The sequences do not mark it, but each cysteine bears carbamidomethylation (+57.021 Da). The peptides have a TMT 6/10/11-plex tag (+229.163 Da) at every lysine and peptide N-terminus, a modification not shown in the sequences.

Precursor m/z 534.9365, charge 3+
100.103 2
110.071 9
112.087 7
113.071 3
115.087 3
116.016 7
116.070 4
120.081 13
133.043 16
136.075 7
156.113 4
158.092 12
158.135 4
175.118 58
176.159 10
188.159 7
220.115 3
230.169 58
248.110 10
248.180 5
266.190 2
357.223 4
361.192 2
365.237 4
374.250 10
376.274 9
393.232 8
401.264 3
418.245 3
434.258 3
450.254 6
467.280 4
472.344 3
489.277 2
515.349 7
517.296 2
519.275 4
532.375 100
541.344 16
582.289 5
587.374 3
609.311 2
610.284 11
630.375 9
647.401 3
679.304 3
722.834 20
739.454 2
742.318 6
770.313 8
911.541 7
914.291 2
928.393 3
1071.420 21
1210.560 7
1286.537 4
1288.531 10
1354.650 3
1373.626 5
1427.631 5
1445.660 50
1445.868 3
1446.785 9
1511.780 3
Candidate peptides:
1. YGCCWDRK, probability 99%
Elemental formula: C64[13C]8H109N17[15N]2O18S2; Calculated mass: 1601.7848 Da; Mass error: +1.8 ppm; Share of listed intensity explained: 46%; Backbone bonds with an ion: 7 of 7; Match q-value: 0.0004
Peaks accounted for:
ion	m/z
y1	376.27
y2	532.38
y3	647.40
y7	1210.56
b1	393.23
b2	450.25
b3	610.28
b4	770.31
b6	1071.42
y2-NH3	515.35
y3-NH3	630.38
a1	365.24
a3	582.29
a4	742.32
imm R-NH3	112.09
imm C(cam)	133.04
imm Y	136.08
intact tag	230.17

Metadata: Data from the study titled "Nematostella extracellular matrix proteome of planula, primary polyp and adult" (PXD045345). The sample was sourced from Nematostella vectensis. Recorded for this sample: material: decellularized mesoglea (extracellular matrix). Protein digestion was performed with trypsin. MS/MS acquired on Q Exactive.